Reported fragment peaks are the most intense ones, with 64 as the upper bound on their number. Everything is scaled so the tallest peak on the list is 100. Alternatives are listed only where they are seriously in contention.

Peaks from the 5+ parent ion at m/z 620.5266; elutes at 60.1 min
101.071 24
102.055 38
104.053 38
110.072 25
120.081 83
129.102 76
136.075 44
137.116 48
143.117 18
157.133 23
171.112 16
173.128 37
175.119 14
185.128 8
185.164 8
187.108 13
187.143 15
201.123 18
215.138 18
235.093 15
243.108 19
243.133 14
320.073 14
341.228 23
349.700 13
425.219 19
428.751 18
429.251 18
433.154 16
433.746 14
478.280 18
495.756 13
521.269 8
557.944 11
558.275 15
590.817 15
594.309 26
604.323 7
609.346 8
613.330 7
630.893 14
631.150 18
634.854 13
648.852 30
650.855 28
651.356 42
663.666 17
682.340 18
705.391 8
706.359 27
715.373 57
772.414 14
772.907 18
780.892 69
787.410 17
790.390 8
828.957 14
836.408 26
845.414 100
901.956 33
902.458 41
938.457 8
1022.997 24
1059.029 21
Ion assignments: 102.055 is immonium E, 104.053 is immonium M, 136.075 is immonium Y, 143.117 is internal-VA-CO, 157.133 is internal-AI-CO, 171.112 is internal-VA, 173.128 is internal-LS-CO, 175.119 is y1, 185.128 is internal-AI, 187.108 is internal-SV, 201.123 is internal-LS, 215.138 is internal-IE-CO, 243.108 is internal-AGGG, 243.133 is internal-IE, 341.228 is b3, 349.700 is b6^2+, 433.746 is b8-H2O^2+, 594.309 is y9^2+, 604.323 is b13-H2O^2+, 613.330 is b13^2+, 648.852 is b14^2+, 650.855 is y10^2+, 651.356 is y10^2+ iso1, 682.340 is y18^3+, 705.391 is b15^2+, 715.373 is y11^2+, 780.892 is y12^2+, 836.408 is y13-H2O^2+, 845.414 is y13^2+, 901.956 is y14^2+, 902.458 is y14^2+ iso1, 1022.997 is y18^2+
First choice: RAIKNDSVVAGGGAIEMELSKYLRDYSR (strong)
Modified residues: none
Molecular formula: C133H220N40O43S
Calculated mass: 3097.5979 Da
Cleavages seen: 11 of 27
From protein: T-complex protein 1 subunit eta (CCT7, Q99832)
Residues: 398-425
Organism: Homo sapiens
Precursor neutral mass: 3097.597 Da
Residues the ladder does not order: R1-I3, K4-D6, S7-A10, S20-S27

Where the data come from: Taxon: Homo sapiens. Protease used: trypsin. Tandem mass spectra were obtained by HCD.